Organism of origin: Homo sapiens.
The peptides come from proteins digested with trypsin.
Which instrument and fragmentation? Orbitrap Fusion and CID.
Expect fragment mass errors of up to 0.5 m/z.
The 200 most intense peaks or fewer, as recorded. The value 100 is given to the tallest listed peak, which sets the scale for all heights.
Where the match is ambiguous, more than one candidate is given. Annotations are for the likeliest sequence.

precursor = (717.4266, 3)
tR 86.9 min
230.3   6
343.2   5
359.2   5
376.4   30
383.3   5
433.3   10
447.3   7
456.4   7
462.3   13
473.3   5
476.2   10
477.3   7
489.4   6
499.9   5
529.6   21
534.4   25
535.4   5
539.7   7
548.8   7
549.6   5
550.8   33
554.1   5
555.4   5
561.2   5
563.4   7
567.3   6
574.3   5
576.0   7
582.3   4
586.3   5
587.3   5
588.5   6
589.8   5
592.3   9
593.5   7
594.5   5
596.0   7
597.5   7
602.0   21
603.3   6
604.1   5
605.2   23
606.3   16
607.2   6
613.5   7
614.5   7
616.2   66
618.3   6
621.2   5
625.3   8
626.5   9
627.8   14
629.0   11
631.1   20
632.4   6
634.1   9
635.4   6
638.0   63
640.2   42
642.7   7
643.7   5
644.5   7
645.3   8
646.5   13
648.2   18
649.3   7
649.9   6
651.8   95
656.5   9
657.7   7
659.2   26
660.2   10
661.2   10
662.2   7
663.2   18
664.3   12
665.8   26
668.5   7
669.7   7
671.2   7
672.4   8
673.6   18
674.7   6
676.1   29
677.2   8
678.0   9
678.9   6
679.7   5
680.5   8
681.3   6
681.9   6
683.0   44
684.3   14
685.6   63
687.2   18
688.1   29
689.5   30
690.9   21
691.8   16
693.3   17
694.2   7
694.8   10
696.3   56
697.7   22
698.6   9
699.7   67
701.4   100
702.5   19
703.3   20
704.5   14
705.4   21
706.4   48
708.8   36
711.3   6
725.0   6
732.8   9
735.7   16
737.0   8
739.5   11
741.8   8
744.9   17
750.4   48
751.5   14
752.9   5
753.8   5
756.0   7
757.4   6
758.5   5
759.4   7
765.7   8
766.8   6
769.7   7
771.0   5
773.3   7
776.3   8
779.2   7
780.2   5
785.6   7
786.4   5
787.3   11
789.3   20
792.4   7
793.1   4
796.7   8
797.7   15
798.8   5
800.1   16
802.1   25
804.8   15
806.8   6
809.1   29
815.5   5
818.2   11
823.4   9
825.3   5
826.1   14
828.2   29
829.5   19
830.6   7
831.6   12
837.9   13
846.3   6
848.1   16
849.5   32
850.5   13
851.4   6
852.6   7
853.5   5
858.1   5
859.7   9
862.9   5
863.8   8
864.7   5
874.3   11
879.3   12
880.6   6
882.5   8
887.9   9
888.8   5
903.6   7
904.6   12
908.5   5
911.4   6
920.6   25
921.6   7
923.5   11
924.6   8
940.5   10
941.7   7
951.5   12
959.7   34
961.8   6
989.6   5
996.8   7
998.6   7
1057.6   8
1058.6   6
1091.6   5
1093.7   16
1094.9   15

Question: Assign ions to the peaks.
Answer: 376.4 [y1], 534.4 [y3], 663.2 [y4], 750.4 [y5], 849.5 [y6], 920.6 [y7], 1057.6 [y8], 529.6 [y8^2], 706.4 [y11^2], 848.1 [y14^2], 904.6 [y15^2], 343.2 [b1], 456.4 [b2], 739.5 [b5], 852.6 [b6], 1093.7 [b8], 616.2 [b9^2], 651.8 [b10^2], 701.4 [b11^2], 809.1 [b13^2], 751.5 [y5 M+1], 850.5 [y6 M+1], 853.5 [b6 M+1], 921.6 [y7 M+1], 1058.6 [y8 M+1]

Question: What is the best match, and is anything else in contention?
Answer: (tmt)-LLPGELAK(ac)HAVSEGTK(tmt)
ID confidence: secure

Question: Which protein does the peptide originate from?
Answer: Histone H2B type 3-B (H2BC26, Q8N257), residues 102 to 117 (other genes whose proteins hold it: 15).

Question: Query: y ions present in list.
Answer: y1, y3, y4, y5, y6, y7, y8, y11, y14 and y15.